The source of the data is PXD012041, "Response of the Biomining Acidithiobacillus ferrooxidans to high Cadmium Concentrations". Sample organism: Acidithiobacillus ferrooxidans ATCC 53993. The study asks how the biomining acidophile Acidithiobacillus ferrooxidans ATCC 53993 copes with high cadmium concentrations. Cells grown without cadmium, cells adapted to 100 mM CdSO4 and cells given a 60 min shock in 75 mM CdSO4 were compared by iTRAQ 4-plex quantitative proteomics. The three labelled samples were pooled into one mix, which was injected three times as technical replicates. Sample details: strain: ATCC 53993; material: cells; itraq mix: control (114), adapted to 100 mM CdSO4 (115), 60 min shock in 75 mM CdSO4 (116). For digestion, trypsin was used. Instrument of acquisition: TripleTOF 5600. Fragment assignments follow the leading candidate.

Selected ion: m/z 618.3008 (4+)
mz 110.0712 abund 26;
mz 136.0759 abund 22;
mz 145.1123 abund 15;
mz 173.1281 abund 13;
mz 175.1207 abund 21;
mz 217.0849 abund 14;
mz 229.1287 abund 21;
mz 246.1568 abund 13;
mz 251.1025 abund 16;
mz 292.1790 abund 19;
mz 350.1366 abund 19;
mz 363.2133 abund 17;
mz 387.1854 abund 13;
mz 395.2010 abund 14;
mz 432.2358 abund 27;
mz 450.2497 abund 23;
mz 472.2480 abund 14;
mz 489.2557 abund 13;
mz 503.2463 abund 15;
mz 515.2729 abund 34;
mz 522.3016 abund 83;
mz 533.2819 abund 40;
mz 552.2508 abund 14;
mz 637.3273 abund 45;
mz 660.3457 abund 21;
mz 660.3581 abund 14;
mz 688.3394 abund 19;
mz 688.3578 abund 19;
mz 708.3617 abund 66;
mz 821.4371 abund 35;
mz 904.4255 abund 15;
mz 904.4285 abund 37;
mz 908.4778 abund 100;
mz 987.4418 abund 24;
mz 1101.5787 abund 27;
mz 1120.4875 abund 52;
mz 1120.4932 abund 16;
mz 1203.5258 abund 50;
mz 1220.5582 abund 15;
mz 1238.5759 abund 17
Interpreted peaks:
m/z 175.1207: y1
m/z 246.1568: y2
m/z 522.3016: y4
m/z 637.3273: y5
m/z 708.3617: y6
m/z 821.4371: y7
m/z 908.4778: y8
m/z 292.1790: b1
m/z 363.2133: b2
m/z 450.2497: b3
m/z 688.3578: b5
m/z 395.2010: b6(2+)
m/z 904.4285: b7
m/z 503.2463: b8(2+)
m/z 1120.4932: b9
m/z 229.1287: y2-NH3
m/z 432.2358: b3-H2O
m/z 533.2819: b4-H2O
m/z 1203.5258: b10-H2O
m/z 660.3581: a5
m/z 387.1854: internal-SLAD
m/z 110.0712: immonium H
m/z 136.0759: immonium Y
Candidate peptides:
#1 [iTRAQ4plex]-FASTHTDTDTQNVSLADYLAR | 0.99
Mods: an iTRAQ 4-plex tag on the N-terminus; Monoisotopic mass: 2469.1894 Da; Precursor error: -6.2 ppm; Intensity explained: 68%; Bonds covered: 15 of 20; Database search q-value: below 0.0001; Source protein: Chaperone protein HtpG (htpG, B5EQZ5); Observed mass: 2469.174 Da; Order not fixed by the main ion series: T4-H5, T10-V13, Y18-L19